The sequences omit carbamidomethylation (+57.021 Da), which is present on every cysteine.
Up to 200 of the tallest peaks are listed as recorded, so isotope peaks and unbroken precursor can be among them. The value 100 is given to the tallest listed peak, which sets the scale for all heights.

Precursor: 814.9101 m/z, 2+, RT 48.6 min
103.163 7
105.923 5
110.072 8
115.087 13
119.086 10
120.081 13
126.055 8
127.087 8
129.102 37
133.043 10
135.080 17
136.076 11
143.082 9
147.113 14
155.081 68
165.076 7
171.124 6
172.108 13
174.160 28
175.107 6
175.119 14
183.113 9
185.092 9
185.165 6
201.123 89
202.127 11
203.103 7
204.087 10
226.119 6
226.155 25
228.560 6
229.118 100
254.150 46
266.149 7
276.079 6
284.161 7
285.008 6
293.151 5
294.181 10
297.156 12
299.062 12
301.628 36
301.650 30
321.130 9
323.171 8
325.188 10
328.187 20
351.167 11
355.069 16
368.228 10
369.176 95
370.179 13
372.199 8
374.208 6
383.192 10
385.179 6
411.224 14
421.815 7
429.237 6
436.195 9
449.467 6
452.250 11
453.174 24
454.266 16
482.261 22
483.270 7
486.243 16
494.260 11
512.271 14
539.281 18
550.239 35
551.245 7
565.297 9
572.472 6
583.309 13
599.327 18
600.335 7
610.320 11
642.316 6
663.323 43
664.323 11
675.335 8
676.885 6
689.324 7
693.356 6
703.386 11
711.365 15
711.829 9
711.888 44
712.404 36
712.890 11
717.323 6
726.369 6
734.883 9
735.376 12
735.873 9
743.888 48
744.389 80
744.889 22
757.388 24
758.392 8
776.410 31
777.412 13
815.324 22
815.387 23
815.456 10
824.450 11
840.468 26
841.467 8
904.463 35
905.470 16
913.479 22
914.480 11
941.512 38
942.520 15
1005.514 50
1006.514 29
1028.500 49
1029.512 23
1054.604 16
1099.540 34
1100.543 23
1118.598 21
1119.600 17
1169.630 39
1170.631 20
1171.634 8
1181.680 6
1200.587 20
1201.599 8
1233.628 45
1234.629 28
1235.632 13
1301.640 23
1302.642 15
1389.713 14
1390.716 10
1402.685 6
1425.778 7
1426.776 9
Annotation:
147.113 y_1
294.181 y_2
452.250 y_4
539.281 y_5
610.320 y_6
757.388 y_7
913.479 y_9
1028.500 y_10
1099.540 y_11
1200.587 y_12
1301.640 y_13
229.118 b_2
328.187 b_3
429.237 b_4
129.102 y_1-H2O
642.316 y_13-H2O 2+
411.224 b_4-H2O
512.271 b_5-H2O
583.309 b_6-H2O
201.123 a_2
120.081 imm(F)
202.127 a_2 isotope
758.392 y_7 isotope
914.480 y_9 isotope
1029.512 y_10 isotope
1100.543 y_11 isotope
1201.599 y_12 isotope
1302.642 y_13 isotope
Candidate: DIVTTAN(deam)GVFASSAFK
Chance of being right: 99%
Elemental formula: C73H113N17O25 | Intensity explained: 26% | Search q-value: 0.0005 | Precursor neutral mass: 1627.806 Da | Residues whose order the peaks leave open: D1-I2, G8-V9, S13-A14

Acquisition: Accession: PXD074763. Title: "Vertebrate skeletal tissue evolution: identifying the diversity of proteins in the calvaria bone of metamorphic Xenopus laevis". The sample under study is from Xenopus laevis. Conditions of this sample: material: calvaria bone (frontoparietal); time: stage NF60 (metamorphic tadpole). Digestion protease: trypsin. Instrument: Q Exactive HF-X, HCD.